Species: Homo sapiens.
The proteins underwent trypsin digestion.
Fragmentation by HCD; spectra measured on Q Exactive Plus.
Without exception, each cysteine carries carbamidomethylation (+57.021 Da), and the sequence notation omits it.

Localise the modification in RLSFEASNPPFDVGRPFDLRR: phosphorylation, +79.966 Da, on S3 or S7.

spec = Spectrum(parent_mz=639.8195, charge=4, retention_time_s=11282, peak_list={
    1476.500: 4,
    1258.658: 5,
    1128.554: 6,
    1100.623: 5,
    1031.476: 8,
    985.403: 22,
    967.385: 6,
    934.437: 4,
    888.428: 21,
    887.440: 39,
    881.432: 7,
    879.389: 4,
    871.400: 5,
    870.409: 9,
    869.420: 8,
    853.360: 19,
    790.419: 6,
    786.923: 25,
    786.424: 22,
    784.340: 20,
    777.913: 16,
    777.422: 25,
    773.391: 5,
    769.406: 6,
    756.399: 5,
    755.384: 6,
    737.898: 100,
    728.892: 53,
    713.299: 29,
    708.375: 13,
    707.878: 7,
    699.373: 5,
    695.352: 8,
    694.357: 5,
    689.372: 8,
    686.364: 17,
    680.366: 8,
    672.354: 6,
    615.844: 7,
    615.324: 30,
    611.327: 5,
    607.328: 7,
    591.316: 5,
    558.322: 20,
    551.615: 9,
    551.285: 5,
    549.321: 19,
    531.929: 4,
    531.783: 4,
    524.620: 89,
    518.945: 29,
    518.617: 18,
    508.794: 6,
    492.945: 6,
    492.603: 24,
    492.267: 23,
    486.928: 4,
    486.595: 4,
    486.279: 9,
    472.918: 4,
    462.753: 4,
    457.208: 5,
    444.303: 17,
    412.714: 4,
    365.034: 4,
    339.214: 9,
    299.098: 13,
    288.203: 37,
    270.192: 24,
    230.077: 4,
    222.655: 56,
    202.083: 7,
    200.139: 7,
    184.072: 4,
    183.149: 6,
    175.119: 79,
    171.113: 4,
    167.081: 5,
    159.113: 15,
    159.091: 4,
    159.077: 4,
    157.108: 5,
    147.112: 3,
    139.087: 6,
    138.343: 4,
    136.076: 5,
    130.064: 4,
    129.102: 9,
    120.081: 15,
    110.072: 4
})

The site turns out to be S3: RLS[Phospho]FEASNPPFDVGRPFDLRR. For b5 at 713.299 and b6 at 784.340, S3 gives a match and placement on S7 gives none.

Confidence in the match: very strong
Interpreted peaks: Imm-F (120.081), y1-H2O (157.108), internal AS (159.077), y1 (175.119), internal SN-H2O (184.072), internal SN (202.083), y3 2+ (222.655), b2 (270.192), b3-H3PO4 (339.214), y3 (444.303), internal PPFD (457.208), b4-H3PO4 (486.279), y12 3+ (492.267), y12 3+ 13C (492.603), y8 2+ (508.794), y13 3+ (524.620), y9-H2O 2+ (549.321), y9 2+ (558.322), y10-NH3 2+ (607.328), y16 3+ (615.324), y10 2+ (615.844), y11-H2O 2+ (680.366), b6-H3PO4 (686.364), y11 2+ (689.372), b5 (713.299), y12-H2O 2+ (728.892), y12 2+ (737.898), b7-H3PO4 (773.391), y13-H2O 2+ (777.422), y13-NH3 2+ (777.913), b6 (784.340), y13 2+ (786.424), y13 2+ 13C (786.923), b7-H2O (853.360), b8-H3PO4 (887.440), b8 (985.403)